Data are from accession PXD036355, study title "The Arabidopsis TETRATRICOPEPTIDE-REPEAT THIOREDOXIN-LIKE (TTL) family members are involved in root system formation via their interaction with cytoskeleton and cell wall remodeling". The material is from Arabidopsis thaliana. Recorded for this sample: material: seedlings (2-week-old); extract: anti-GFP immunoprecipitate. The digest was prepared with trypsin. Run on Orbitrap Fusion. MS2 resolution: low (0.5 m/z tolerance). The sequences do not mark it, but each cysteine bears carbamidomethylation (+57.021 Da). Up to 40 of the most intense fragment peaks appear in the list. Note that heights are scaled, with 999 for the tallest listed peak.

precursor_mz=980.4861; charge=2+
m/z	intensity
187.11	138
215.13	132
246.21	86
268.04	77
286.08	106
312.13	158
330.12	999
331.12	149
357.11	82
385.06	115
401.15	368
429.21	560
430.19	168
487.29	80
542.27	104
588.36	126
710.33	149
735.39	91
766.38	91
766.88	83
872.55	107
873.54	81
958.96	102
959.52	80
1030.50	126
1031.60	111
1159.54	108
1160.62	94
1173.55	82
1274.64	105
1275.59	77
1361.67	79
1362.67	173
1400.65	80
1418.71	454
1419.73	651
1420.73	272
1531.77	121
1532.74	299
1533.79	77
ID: [+26.0157]-TSDVIGSDEGTHFTLQVK [85%]
Modifications: an acetaldehyde adduct on the N-terminus; Calculated mass: 1958.9585 Da; Precursor error: -0.5 ppm; Backbone bonds with an ion: 13 of 17; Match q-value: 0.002; Stretches of unproven order: T1-S2, G10-T11, L15-Q16, V17-K18
Fragment ions:
330.12: b(3)
429.21: b(4)
1418.71: y(13)
401.15: a(4)
430.19: b(4) isotope
312.13: b(3)-H2O
710.33: y(13)++
187.11: a(2)
215.13: b(2)
588.36: y(5)
1030.50: y(9)
1531.77: y(14)
1159.54: y(10)
872.55: y(7)
1274.64: y(11)
542.27: b(5)
1160.62: y(10) isotope
735.39: y(6)
766.38: y(14)++
246.21: y(2)
357.11: y(3)-NH3
1400.65: y(13)-H2O
487.29: y(4)
1361.67: y(12)
1275.59: y(11) isotope